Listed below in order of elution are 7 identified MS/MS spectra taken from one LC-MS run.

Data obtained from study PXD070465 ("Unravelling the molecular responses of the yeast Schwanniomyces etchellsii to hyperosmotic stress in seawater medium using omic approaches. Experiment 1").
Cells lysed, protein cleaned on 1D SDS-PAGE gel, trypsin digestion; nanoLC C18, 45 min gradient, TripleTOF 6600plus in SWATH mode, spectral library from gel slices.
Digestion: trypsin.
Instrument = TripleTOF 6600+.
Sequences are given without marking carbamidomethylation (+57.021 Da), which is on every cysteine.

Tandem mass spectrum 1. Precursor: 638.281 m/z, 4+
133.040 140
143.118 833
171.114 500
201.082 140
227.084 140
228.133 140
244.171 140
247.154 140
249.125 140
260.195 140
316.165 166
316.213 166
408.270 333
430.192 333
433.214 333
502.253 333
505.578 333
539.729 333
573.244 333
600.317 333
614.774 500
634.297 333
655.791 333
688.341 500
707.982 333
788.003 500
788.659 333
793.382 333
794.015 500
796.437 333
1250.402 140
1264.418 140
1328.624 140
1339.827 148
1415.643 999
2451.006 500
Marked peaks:
- 316.17: y5^2
- 688.34: y6 +G
- 1328.62: y12
- 1415.64: y13 +S
- 505.58: y14^3 +V
- 793.38: y15^2 +A
- 707.98: y19^3
- 794.02: y21^3 +EE
- 171.11: b2 +VA
- 143.12: a2
- 228.13: int. QV
Match: VAEENDCFAVSHGCTGKGNDQVR
Confidence: probable

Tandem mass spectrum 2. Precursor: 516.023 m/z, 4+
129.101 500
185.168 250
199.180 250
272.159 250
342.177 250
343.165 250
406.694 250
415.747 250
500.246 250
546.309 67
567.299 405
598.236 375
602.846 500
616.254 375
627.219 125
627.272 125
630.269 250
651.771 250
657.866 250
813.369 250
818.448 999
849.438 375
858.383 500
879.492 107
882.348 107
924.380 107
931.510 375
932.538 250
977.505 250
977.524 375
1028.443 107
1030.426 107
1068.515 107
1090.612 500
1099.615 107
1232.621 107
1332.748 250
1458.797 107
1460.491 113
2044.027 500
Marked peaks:
- 849.44: y8
- 977.52: y9 +K
- 1090.61: y10 +L
- 1332.75: y12 +EI
- 616.25: b5
- 858.38: b7 +LE
- 129.10: y1-H2O
- 657.87: y12-H2O^2
- 598.24: b5-H2O
Match: QKDEDLEILKDQATSLSK
Confidence: probable

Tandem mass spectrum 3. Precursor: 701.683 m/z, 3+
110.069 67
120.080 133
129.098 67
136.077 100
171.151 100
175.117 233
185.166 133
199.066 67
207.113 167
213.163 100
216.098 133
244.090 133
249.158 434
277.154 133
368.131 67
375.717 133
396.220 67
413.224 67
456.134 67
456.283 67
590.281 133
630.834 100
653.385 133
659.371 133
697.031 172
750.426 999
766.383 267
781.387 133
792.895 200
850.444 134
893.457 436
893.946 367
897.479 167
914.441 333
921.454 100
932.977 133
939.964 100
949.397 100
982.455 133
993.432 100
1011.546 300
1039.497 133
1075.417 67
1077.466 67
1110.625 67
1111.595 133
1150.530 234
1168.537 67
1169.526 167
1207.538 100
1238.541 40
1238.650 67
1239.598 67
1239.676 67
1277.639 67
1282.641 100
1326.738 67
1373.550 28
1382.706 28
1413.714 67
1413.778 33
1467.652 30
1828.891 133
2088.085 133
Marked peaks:
- 175.12: y1 +R
- 653.39: y5
- 750.43: y6 +P
- 375.72: y6^2
- 897.48: y7 +F
- 1011.55: y8 +N
- 1110.63: y9 +V
- 1238.65: y11 +GA
- 277.15: b2 +YI
- 993.43: b10
- 249.16: a2
- 216.10: int. SGA
- 110.07: imm H
- 120.08: imm F
- 136.08: imm Y
Match: YINEGNSSGAVNFPEVHLR
Confidence: probable

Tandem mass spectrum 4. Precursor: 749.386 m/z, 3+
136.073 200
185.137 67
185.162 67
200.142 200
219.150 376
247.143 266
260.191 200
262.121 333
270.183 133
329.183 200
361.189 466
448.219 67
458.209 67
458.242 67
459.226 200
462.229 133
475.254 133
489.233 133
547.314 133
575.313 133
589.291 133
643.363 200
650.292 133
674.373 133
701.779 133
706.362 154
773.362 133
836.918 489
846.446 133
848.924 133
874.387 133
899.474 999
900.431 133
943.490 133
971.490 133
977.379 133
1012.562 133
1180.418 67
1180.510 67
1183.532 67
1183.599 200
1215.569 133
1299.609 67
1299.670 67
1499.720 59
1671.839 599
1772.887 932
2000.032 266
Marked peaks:
- 899.47: y9
- 1183.60: y11 +FH
- 706.36: y13^2 +ID
- 1671.84: y15 +PY
- 1772.89: y16 +T
- 943.49: y17^2 +I
- 2000.03: y18 +N
- 247.14: b2 +VF
- 361.19: b3 +N
- 575.31: b5 +IT
- 219.15: a2
- 262.12: int. FN
- 329.18: int. NIT
- 475.25: int. ITPY
- 489.23: int. PYID
- 773.36: int. PYIDFH
- 136.07: imm Y
Match: VFNITPYIDFHPGGADEILK
Confidence: probable

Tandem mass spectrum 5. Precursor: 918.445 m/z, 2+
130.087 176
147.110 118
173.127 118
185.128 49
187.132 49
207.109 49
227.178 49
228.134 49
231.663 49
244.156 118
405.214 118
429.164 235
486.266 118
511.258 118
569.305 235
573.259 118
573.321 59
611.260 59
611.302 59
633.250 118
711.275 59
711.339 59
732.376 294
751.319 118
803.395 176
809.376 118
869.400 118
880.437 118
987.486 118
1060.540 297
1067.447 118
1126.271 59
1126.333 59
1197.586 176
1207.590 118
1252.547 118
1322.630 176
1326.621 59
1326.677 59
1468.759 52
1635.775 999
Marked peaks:
- 147.11: y1 +K
- 569.31: y4 +FFQ
- 732.38: y5 +Y
- 803.40: y6 +A
- 1060.54: y9 +GTV
- 1207.59: y10 +F
- 1322.63: y11 +D
- 1635.78: y14 +PSE
- 130.09: y1-NH3
- 405.21: y3-NH3
- 809.38: y14-H2O^2
- 611.26: b6-H2O
- 173.13: a2
- 633.25: int. PSEDFG
Match: SLPSEDFGTVAYFFQK
Confidence: probable

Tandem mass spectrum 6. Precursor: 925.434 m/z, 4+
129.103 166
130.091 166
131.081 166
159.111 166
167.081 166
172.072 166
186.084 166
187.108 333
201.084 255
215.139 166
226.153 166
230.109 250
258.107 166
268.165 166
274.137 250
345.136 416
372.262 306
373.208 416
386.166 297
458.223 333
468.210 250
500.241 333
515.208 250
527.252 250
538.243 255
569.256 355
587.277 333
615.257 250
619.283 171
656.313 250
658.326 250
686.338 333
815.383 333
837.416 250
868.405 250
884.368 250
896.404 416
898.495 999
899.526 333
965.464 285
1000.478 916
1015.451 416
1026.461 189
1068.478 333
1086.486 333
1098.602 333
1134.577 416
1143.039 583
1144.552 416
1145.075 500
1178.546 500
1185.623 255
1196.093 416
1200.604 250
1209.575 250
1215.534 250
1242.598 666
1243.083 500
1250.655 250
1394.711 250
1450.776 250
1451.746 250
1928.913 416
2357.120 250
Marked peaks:
- 372.26: y3 +PKK
- 898.50: y8
- 1185.62: y11 +SAE
- 1928.91: y18
- 1000.48: y19^2 +A
- 1143.04: y22^2 +DAV
- 1178.55: y23^2 +A
- 1242.60: y25^2 +GA
- 230.11: b3 +SAA
- 345.14: b4 +D
- 458.22: b5 +L
- 587.28: b6 +E
- 686.34: b7 +V
- 815.38: b8 +E
- 1015.45: b10 +AE
- 1086.49: b11 +A
- 1215.53: b12 +E
- 129.10: y1-H2O
- 569.26: b6-H2O
- 868.41: b9-H2O
- 1068.48: b11-H2O
- 131.08: a2
- 226.15: int. PK
- 258.11: int. AAD
Match: SAADLEVEAEAEGAADAVAGLEEDAESAEPVDNTPKK
Confidence: probable

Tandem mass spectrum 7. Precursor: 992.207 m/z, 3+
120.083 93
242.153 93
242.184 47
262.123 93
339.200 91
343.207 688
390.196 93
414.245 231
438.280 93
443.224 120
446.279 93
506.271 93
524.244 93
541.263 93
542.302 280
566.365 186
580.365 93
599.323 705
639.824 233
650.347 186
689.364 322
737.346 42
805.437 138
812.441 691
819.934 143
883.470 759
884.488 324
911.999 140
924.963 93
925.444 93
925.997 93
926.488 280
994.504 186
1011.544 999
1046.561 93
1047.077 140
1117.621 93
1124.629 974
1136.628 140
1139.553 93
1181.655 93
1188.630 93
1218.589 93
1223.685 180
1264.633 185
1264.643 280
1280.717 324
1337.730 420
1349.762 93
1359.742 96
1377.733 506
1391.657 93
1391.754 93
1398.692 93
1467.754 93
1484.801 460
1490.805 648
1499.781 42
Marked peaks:
- 343.21: y3 +PAR
- 414.25: y4 +A
- 542.30: y5 +Q
- 599.32: y6 +G
- 812.44: y8 +NV
- 883.47: y9 +A
- 1011.54: y10 +Q
- 506.27: y10^2
- 1124.63: y11 +L
- 1223.69: y12 +V
- 1280.72: y13 +G
- 1337.73: y14 +G
- 1484.80: y15 +F
- 438.28: b4
- 566.37: b5 +K
- 1264.64: b11
- 1377.73: b12 +I
- 689.36: b12^2
- 1490.81: b13 +L
- 926.00: b17^2
- 1046.56: b19^2 +LQ
- 1188.63: b22^2 +ANV
- 994.50: y10-NH3
- 1467.75: y15-NH3
- 912.00: y18-NH3^2
- 1359.74: b12-H2O
- 1391.75: b27-H2O^2
- 242.18: int. IK
- 339.20: int. PQI
- 120.08: imm F
Match: VPQIKPEEVDEILFGGVLQANVGQAPAR
Confidence: secure